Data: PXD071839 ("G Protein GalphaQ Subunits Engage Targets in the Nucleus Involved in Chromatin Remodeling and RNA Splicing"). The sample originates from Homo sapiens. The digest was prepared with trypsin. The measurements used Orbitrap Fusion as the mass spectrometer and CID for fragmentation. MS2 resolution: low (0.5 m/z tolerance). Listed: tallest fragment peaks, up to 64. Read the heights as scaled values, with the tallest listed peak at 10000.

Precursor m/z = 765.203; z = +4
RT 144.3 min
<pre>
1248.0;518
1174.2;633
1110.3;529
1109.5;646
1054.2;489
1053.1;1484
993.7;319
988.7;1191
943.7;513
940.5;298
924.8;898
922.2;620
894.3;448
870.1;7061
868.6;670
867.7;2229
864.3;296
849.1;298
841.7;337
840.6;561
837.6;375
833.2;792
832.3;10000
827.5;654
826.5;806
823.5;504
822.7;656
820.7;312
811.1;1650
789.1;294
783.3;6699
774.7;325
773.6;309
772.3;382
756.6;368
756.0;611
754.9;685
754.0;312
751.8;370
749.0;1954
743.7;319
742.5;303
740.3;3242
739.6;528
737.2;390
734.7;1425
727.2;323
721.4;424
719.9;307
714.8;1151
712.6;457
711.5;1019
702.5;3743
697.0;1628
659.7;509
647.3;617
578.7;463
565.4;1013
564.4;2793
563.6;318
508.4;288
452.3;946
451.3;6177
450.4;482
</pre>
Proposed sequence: (tmtpro)-VELQSK(tmtpro)VDLLNQEIEFLK(tmtpro) (prob. 0.99)
Calculated monoisotopic mass: 3056.7943 Da | Bonds covered: 10 of 17 | Protein: Keratin, type II cytoskeletal 2 epidermal (KRT2, P35908) | Neutral mass: 3056.783 Da
Assignments: 451.3 = y1, 564.4 = y2, 711.5 = y3, 840.6 = y4, 697.0 = b7^2+, 811.1 = b9^2+, 867.7 = b10^2+, 924.8 = b11^2+, 988.7 = b12^2+, 1053.1 = b13^2+, 1174.2 = b15^2+, 452.3 = y1 13C, 565.4 = y2 13C, 712.6 = y3 13C, 841.7 = y4 13C